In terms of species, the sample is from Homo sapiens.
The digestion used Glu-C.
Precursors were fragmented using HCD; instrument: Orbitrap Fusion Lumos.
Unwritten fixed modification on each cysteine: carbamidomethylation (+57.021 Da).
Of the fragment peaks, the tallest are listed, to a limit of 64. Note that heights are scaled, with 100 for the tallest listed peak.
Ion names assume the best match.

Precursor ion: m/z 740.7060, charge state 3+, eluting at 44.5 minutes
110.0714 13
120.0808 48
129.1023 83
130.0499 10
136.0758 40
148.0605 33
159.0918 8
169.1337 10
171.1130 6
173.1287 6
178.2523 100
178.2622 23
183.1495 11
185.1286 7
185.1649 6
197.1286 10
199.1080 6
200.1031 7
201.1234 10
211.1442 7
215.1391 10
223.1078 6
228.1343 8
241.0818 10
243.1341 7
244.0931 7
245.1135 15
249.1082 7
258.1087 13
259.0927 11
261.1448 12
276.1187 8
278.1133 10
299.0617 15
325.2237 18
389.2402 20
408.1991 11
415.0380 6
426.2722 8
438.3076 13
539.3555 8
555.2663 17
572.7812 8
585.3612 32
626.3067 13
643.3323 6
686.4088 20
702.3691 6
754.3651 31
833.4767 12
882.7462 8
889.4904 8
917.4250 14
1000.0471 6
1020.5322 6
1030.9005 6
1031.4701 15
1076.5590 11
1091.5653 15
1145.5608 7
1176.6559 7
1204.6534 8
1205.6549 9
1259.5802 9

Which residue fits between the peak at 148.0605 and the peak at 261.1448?
Gap of 113.0843 observed, consistent with residue mass 113.0841 for leucine or isoleucine (L/I).

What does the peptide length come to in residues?
Residues: 20.

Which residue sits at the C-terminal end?
E (glutamate).

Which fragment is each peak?
148.0605 (y1 +E); 261.1448 (y2 +I); 389.2402 (y3 +K); 585.3612 (y5 +PV); 686.4088 (y6 +T); 833.4767 (y7 +F); 1076.5590 (y9 +DQ); 200.1031 (b3 +GAA); 408.1991 (b5 +HA); 555.2663 (b6 +F); 626.3067 (b7 +A); 754.3651 (b8 +Q); 917.4250 (b9 +Y); 1031.4701 (b10 +N); 572.7812 (b11^2 +L); 1259.5802 (b12 +D); 130.0499 (y1-18); 243.1341 (y2-18); 169.1337 (internal PV-28); 171.1130 (internal TP-28); 197.1286 (internal PV); 199.1080 (internal TP); 228.1343 (internal NL); 244.0931 (internal DQ); 278.1133 (internal YN); 325.2237 (internal PVK); 426.2722 (internal TPVK); 438.3076 (internal PVKI); 110.0714 (imm H); 120.0808 (imm F); 136.0758 (imm Y)

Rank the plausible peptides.
GAAHAFAQYNLDQFTPVKIE (99%)

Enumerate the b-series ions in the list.
b3, b5, b6, b7, b8, b9, b10, b11 and b12.

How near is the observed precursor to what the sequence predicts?
The calculated m/z comes out at 740.7076, for an error of -2.2 ppm.

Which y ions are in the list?
y1, y2, y3, y5, y6, y7 and y9.

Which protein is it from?
F-actin-capping protein subunit alpha-2 (CAPZA2, P47755), residues 49 to 68.